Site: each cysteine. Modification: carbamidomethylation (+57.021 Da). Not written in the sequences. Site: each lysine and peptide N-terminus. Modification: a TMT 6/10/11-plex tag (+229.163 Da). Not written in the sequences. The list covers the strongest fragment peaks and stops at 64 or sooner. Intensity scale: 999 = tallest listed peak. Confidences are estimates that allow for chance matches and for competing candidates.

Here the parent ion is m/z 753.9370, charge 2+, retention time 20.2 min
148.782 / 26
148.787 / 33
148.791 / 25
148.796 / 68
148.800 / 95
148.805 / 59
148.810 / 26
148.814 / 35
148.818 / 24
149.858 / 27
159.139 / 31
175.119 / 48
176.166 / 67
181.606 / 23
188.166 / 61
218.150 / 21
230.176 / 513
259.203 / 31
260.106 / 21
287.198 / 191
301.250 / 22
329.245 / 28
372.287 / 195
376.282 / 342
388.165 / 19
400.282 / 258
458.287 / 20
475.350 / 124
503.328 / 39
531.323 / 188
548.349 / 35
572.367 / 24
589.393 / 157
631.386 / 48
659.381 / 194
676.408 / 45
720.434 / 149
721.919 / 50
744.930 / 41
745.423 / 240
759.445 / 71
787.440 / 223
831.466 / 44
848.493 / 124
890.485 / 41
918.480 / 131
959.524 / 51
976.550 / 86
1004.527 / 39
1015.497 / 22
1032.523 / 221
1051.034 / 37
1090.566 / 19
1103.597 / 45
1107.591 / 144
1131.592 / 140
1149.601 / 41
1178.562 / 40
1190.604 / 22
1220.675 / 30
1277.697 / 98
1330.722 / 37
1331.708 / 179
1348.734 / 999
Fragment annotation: 259.203 [a1], 260.106 [internal MQ], 287.198 [b1], 372.287 [a2], 376.282 [y1], 388.165 [internal MQQ], 400.282 [b2], 475.350 [y2], 503.328 [a3], 531.323 [b3], 572.367 [y3-NH3], 589.393 [y3], 631.386 [a4], 659.381 [b4], 720.434 [y4], 744.930 [precursor-H2O 2+], 745.423 [precursor-NH3 2+], 759.445 [a5], 787.440 [b5], 831.466 [y5-NH3], 848.493 [y5], 890.485 [a6], 918.480 [b6], 959.524 [y6-NH3], 976.550 [y6], 1004.527 [a7], 1015.497 [b7-NH3], 1032.523 [b7], 1090.566 [y7-NH3], 1103.597 [a8], 1107.591 [y7], 1131.592 [b8], 1220.675 [y8]
Peptide call: GIMQQMNVK
Reliability: near certain
Also possible: none
Mods: only the fixed ones
Elemental formula: C59[13C]8H117N15[15N]2O17S2
Share of listed intensity explained: 57%
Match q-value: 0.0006
Organism: Escherichia coli
Neutral mass: 1505.859 Da
Order taken from the database: none

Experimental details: The sample was taken from Escherichia coli. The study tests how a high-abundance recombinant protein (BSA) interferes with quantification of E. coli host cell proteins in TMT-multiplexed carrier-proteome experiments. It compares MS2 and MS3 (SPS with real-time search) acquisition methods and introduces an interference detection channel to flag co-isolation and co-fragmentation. The peptides come from proteins digested with trypsin. Which instrument and fragmentation? Orbitrap Fusion and HCD.